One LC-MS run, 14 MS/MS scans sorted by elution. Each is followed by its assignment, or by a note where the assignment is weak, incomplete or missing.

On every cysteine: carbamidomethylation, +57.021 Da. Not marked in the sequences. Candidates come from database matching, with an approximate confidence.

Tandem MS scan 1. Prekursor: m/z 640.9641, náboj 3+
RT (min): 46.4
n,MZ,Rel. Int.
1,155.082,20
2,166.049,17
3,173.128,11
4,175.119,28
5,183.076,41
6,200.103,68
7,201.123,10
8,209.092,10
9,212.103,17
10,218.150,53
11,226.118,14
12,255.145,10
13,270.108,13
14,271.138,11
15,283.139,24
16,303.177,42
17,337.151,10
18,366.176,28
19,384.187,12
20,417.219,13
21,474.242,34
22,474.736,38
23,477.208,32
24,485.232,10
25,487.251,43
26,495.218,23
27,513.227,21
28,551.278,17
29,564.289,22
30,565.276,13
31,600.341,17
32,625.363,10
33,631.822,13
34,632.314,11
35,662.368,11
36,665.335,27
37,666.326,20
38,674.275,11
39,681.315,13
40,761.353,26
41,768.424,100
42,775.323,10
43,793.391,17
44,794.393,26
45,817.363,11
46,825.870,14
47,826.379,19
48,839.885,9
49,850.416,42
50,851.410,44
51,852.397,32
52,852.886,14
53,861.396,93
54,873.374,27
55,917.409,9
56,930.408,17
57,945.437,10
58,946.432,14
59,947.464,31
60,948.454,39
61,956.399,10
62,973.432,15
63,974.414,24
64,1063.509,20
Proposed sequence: no confident match

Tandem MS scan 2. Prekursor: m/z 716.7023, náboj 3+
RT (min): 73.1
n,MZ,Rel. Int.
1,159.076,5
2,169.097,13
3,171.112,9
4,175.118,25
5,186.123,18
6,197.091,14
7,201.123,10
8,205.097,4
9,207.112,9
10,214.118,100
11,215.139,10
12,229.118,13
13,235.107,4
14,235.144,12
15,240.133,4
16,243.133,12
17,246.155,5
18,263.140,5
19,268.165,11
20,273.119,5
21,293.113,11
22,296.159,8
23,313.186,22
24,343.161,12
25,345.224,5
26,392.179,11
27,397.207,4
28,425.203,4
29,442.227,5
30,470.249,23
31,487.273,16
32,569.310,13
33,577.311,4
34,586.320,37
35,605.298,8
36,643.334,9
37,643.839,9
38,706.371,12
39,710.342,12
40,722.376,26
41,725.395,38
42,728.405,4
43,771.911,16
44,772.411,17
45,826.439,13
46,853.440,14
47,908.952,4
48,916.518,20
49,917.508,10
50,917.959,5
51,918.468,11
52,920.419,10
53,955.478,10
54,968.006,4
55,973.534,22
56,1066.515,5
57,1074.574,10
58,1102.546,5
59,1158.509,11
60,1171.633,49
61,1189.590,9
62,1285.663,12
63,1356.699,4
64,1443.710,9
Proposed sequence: VNVEYVSANPTGPLHVGHTR via the M+1 peak [fairly confident, 90%]
Monoisotopic mass: 2146.0919 Da | Matched intensity: 74%
Marked peaks: 159.08 (int(SA)); 175.12 (y1); 186.12 (a2); 197.09 (b2-NH3); 201.12 (int(VE-CO)); 214.12 (b2); 229.12 (int(VE)); 235.14 (int(YV-CO)); 263.14 (int(YV)); 268.17 (int(GPL)); 273.12 (int(SAN)); 293.11 (int(EY)); 296.16 (b3-NH3); 313.19 (b3); 343.16 (int(NVE)); 392.18 (int(VEY)); 425.20 (b4-NH3); 442.23 (b4); 470.25 (y4); 487.27 (y9²⁺); 569.31 (y5); 577.31 (y11-H2O²⁺); 586.32 (y11²⁺); 605.30 (b5); 643.33 (y12²⁺); 643.84 (y12²⁺ iso1); 706.37 (y6); 722.38 (y14²⁺); 771.91 (y15²⁺); 772.41 (y15²⁺ iso1); 853.44 (y16²⁺); 908.95 (y17-H2O²⁺); 916.52 (y8); 917.96 (y17²⁺); 918.47 (y17²⁺ iso1); 973.53 (y9); 1074.57 (y10); 1171.63 (y11); 1285.66 (y12); 1356.70 (y13)

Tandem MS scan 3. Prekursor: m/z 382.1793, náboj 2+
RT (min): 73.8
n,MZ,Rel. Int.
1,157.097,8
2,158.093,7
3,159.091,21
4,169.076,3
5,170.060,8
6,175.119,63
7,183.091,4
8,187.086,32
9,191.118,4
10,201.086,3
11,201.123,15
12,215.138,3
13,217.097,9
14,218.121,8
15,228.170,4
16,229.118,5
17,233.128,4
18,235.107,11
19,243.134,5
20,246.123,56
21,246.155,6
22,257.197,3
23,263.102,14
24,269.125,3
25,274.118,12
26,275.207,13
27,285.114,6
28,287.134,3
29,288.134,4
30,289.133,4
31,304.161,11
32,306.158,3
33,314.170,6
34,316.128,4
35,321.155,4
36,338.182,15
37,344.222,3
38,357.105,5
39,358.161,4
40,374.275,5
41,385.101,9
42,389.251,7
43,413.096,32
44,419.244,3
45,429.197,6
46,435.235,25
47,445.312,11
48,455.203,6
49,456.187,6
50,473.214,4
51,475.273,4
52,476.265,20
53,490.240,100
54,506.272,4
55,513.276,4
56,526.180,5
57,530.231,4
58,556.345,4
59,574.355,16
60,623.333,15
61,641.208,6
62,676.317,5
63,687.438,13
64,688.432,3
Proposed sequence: unidentified

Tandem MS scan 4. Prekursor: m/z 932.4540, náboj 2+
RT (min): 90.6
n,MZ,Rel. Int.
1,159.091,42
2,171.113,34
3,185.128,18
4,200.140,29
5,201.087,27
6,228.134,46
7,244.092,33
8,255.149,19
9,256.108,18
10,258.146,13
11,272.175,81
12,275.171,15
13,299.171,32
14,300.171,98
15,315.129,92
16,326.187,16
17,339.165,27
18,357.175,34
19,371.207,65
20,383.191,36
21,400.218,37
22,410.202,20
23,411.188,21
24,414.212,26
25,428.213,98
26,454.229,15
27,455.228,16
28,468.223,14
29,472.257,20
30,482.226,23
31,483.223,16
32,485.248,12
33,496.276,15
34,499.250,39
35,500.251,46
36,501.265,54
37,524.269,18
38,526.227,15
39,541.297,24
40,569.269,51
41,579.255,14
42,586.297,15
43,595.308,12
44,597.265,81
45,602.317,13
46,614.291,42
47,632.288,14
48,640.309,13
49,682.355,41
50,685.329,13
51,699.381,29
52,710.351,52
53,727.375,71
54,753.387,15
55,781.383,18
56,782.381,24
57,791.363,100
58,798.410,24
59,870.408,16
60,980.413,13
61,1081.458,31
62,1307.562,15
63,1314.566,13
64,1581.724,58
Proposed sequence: no reliable match
A peptide near this m/z would explain some peaks: VAIPGLDEAEHMTPEQK, 2+, precursor 932.96. Ions: 171.11 (b2); 275.17 (y2); 501.27 (y4); 602.32 (y5); 870.41 (y7); 1314.57 (y11); 1581.72 (y14)

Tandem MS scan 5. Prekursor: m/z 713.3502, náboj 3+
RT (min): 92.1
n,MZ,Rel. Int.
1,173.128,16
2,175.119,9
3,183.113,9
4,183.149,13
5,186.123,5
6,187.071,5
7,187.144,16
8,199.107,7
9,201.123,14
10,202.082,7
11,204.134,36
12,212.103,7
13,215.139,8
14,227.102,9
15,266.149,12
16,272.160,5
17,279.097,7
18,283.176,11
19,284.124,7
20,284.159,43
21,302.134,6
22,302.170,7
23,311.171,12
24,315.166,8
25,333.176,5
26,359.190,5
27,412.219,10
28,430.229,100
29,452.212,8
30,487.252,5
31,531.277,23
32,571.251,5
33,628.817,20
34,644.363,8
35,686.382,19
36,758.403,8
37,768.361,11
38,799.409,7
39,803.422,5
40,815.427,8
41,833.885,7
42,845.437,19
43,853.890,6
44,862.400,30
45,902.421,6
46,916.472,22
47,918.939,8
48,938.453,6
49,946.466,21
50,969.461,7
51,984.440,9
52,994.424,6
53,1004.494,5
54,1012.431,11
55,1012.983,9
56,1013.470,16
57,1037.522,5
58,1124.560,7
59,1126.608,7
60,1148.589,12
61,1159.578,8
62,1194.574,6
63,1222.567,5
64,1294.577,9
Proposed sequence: no confident match

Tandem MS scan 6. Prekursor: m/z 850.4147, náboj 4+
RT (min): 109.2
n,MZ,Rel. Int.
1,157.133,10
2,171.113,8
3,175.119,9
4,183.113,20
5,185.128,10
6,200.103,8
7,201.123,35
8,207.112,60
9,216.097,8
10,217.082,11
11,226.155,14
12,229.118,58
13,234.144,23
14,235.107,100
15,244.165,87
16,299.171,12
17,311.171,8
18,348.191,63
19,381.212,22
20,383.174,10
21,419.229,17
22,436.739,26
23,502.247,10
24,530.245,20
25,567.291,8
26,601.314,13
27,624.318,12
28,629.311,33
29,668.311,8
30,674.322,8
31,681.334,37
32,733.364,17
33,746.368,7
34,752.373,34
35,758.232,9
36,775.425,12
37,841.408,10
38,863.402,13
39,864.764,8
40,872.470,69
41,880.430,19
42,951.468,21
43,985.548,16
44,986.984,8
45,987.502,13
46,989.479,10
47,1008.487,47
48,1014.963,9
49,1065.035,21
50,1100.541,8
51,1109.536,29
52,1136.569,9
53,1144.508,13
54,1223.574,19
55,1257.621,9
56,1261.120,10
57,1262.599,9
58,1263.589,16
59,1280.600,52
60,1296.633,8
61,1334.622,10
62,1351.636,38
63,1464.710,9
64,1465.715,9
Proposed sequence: not identified
A peptide near this m/z would explain some peaks: SFLAGNTGAQAGGWFSK, 2+, precursor 849.91. Ions: 234.14 (y2); 235.11 (b2); 348.19 (b3); 381.21 (y3); 419.23 (b4); 567.29 (y4); 624.32 (y5); 681.33 (y6); 752.37 (y7); 880.43 (y8); 951.47 (y9); 1008.49 (y10); 1109.54 (y11); 1223.57 (y12); 1280.60 (y13); 1351.64 (y14)

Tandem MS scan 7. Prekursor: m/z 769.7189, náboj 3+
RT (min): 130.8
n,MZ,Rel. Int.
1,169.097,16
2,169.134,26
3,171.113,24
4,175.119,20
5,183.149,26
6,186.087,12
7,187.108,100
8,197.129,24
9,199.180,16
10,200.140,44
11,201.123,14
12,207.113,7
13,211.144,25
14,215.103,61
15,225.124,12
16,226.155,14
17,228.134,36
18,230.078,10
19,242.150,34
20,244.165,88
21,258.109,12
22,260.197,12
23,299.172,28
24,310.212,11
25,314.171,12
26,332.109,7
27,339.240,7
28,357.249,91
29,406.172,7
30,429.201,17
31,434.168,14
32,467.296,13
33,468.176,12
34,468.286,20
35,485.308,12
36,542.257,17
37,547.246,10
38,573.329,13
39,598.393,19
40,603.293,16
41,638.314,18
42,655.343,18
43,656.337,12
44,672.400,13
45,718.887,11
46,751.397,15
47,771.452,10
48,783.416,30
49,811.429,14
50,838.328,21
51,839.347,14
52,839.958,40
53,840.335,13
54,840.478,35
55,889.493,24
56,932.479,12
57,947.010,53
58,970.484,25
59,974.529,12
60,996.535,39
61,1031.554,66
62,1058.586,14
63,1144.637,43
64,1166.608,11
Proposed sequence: unknown

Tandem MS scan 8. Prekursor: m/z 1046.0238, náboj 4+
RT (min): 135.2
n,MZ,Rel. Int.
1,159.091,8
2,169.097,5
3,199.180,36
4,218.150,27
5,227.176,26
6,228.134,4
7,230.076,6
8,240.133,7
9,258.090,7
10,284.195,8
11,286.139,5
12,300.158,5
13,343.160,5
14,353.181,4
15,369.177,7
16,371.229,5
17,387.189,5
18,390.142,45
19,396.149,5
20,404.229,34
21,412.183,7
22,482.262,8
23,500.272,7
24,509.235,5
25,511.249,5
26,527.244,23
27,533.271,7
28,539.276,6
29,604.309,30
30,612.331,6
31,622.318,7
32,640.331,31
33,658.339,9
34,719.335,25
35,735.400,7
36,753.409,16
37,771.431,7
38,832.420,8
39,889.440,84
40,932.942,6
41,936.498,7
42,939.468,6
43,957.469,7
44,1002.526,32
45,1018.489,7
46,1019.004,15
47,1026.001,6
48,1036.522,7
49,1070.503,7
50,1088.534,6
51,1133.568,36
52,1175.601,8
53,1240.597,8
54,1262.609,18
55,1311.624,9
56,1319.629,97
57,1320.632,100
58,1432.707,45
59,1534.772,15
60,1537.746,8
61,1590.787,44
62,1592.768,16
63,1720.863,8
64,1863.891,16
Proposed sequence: not identified
A peptide near this m/z would explain some peaks: ILGSEGTLGEMLGLDAEWAK, 2+, precursor 1045.53. Ions: 218.15 (y2); 227.18 (b2); 284.20 (b3); 371.23 (b4); 404.23 (y3); 500.27 (b5); 533.27 (y4); 604.31 (y5); 658.34 (b7); 719.34 (y6); 832.42 (y7); 889.44 (y8); 1002.53 (y9); 1088.53 (b11); 1133.57 (y10); 1262.61 (y11); 1319.63 (y12); 1432.71 (y13); 1590.79 (y15); 1863.89 (y18)

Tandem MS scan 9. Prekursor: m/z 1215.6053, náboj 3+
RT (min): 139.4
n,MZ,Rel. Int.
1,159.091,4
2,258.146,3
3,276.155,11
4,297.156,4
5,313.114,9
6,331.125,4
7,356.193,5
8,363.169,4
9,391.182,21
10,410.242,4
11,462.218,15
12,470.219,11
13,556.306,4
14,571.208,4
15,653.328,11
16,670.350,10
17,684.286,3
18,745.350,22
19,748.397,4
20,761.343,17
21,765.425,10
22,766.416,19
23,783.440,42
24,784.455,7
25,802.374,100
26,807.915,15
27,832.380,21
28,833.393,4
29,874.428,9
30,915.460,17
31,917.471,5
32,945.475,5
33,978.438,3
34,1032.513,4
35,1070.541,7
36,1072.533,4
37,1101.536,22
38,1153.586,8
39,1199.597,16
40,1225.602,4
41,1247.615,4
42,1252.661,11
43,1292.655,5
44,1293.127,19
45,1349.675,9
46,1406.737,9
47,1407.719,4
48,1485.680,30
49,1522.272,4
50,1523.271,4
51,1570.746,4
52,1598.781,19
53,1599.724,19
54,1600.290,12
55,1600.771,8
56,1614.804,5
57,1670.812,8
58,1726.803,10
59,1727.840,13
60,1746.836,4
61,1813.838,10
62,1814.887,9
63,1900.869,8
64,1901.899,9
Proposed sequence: unassigned
A peptide near this m/z would explain some peaks: LGASVQNIPGSEVYQALSSGAIDGTEWIGPWADEK, 3+, precursor 1215.93. Ions: 276.16 (y2); 391.18 (y3); 462.22 (y4); 556.31 (b6); 670.35 (b7); 745.35 (y6); 783.44 (b8); 802.37 (y7); 915.46 (y8); 1101.54 (y9); 1153.59 (b12); 1252.66 (b13); 1614.80 (b16)

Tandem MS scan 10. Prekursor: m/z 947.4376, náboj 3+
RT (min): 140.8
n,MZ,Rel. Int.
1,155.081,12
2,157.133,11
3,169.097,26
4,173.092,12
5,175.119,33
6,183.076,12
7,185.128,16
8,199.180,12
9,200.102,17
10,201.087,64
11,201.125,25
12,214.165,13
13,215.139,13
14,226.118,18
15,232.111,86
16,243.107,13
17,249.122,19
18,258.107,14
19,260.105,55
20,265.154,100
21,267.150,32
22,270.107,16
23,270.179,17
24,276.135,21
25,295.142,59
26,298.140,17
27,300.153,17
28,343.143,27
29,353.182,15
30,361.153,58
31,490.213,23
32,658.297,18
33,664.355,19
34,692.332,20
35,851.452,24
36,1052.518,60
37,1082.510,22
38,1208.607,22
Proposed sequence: unknown

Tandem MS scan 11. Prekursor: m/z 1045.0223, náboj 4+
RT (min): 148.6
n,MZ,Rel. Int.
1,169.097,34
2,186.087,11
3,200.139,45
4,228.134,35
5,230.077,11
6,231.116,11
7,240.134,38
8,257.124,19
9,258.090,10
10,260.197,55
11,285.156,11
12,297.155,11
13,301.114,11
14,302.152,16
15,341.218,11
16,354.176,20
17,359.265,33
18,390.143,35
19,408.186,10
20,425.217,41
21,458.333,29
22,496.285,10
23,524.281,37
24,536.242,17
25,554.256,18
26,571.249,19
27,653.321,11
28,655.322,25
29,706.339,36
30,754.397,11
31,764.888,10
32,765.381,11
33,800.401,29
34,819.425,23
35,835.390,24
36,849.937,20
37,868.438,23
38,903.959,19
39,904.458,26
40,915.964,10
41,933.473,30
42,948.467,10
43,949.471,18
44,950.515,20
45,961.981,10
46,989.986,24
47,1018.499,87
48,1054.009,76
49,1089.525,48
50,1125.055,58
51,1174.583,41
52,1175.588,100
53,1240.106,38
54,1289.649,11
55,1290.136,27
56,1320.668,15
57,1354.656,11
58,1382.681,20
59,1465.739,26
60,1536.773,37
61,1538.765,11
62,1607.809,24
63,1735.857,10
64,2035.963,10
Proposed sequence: no reliable match

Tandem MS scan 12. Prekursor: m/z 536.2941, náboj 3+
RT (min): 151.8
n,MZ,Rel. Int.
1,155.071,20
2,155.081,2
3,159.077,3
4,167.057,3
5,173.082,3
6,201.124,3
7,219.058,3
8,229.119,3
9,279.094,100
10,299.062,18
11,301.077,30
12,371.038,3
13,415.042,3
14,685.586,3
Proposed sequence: no reliable match

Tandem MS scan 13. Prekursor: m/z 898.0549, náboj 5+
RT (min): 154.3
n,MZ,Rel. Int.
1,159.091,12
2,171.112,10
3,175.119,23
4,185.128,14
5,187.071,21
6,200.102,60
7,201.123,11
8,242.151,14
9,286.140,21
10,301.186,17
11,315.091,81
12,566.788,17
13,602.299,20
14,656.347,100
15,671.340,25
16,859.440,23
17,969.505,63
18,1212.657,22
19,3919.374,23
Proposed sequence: no peptide assigned

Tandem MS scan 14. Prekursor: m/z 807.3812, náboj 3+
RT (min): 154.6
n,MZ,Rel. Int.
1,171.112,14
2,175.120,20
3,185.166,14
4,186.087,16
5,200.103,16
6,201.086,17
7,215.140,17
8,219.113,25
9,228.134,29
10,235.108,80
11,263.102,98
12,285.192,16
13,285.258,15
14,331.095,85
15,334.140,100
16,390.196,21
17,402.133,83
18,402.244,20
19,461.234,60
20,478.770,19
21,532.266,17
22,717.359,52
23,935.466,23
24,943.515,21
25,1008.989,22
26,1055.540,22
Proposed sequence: not identified

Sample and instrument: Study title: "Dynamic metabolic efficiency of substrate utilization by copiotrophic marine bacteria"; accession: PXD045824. The study's record names Alteromonas macleodii and Ruegeria pomeroyi DSS-3. The digesting enzyme was trypsin. Acquired on Orbitrap Fusion.